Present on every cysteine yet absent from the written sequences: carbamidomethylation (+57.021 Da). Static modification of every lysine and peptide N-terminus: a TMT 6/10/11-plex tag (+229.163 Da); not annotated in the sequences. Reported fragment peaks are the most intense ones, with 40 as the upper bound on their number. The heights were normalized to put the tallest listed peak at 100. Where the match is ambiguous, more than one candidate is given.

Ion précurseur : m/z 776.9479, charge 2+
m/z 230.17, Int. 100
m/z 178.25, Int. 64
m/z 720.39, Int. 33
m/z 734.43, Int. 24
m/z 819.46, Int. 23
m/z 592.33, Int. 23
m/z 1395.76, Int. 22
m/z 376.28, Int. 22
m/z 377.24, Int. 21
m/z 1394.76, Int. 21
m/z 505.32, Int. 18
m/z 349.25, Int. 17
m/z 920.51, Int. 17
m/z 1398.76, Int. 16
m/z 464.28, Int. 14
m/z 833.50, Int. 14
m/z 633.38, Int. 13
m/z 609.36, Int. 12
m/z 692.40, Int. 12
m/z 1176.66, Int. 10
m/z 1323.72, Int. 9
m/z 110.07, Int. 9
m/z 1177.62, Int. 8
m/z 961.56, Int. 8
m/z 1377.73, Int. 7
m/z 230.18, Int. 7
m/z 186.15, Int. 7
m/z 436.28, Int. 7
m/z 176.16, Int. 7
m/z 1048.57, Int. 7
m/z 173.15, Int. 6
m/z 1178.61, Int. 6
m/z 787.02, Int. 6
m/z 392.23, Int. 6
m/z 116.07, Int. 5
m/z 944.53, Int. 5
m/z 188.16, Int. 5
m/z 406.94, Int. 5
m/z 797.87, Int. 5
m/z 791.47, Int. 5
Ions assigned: 376.28 y1, 505.32 y2, 633.38 y3, 734.43 y4, 833.50 y5, 961.56 y6, 1176.66 y8, 377.24 b1, 464.28 b2, 592.33 b3, 720.39 b4, 819.46 b5, 920.51 b6, 1048.57 b7, 1177.62 b8, 944.53 y6-17, 349.25 a1, 436.28 a2, 692.40 a4, 791.47 a5, 230.17 intact tag
Interpretation: FSQQVTQEK
Probability: 99%
Formula: C63[13C]8H115N15[15N]2O21
Theoretical neutral mass: 1551.8663 Da
Precursor mass error: +9.6 ppm
Intensity explained: 64%
Cleavages seen: 8 of 8
Protein: Multifunctional fusion protein (secD, B8FQU8)
Observed mass: 1551.881 Da
Stretches of unproven order: none

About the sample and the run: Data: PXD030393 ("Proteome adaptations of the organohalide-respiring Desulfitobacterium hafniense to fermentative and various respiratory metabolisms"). Species of origin: Desulfitobacterium hafniense DCB-2. Sample details: strain: DCB-2; material: cells; extract: OFF-Gel peptide fraction; fraction: 05. The protease here was trypsin. Precursors were fragmented using HCD; instrument: Orbitrap Fusion Lumos.